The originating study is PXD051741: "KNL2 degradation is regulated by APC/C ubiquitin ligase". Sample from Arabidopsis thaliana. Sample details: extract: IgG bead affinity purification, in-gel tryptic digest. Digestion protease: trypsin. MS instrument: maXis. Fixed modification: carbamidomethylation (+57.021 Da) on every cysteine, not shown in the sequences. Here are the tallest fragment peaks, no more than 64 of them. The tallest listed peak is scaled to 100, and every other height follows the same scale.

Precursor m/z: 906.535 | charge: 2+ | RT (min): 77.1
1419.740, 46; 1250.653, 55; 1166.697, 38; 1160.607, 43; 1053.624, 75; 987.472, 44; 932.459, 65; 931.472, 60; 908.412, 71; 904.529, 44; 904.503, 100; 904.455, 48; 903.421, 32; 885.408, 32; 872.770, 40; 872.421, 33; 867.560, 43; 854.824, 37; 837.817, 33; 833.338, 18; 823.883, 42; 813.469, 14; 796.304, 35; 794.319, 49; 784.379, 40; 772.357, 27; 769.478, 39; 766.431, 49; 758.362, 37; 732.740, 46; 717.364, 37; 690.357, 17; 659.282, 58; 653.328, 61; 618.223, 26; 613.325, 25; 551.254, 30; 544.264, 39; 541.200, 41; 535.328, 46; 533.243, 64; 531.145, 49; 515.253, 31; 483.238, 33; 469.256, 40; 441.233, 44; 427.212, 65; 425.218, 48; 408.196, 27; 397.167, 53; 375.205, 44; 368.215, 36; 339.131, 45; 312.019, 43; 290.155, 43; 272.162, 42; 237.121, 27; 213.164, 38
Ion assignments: 867.560 y8; 1053.624 y10 +AD; 1166.697 y11 +L; 375.205 b3 +VQF; 515.253 b5-H2O
ID: VQFGTLLADIGLINLPK
Confidence: 90%
Bond coverage: 4 of 16; Precursor neutral mass: 1811.055 Da; Stretches of unproven order: V1-F3, G4-L6, A8-D9, I10-K17